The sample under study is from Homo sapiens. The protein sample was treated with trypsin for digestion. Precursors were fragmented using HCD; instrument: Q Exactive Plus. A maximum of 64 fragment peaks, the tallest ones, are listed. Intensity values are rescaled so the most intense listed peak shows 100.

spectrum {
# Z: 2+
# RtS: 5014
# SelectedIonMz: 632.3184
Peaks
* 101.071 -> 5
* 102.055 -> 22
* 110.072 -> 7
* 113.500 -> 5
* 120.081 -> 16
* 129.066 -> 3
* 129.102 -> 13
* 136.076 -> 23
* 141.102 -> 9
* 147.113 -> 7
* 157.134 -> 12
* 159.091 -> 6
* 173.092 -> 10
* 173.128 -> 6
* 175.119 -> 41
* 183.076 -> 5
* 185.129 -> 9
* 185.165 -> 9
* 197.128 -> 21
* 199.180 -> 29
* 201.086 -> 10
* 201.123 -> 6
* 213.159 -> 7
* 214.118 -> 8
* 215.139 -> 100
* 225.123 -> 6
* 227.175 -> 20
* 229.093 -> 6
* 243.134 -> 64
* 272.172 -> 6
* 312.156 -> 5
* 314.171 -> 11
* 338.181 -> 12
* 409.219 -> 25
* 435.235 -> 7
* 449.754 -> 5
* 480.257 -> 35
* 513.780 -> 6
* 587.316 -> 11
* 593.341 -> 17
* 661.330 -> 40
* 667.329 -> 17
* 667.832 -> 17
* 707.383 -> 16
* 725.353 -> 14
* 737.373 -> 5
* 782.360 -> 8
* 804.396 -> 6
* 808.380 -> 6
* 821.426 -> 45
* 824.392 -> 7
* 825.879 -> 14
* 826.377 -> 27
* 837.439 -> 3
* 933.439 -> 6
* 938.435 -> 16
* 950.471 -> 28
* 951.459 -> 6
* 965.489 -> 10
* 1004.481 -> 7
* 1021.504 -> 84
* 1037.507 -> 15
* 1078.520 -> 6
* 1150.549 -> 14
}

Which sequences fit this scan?
LEAENNLAAYR - 0.99

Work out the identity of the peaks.
215.139 → a2
1021.504 → y9
243.134 → b2
821.426 → y7
175.119 → y1
480.257 → y4
950.471 → y8
409.219 → y3
136.076 → immonium Y
102.055 → immonium E
593.341 → y5
707.383 → y6
1150.549 → y10
338.181 → y2
157.134 → int(LA-CO)
314.171 → b3
201.086 → int(EA)
173.092 → int(EA-CO)
185.129 → int(LA)
1004.481 → y9-NH3
804.396 → y7-NH3
229.093 → int(NN)
225.123 → b2-H2O
933.439 → y8-NH3
183.076 → int(EA-H2O)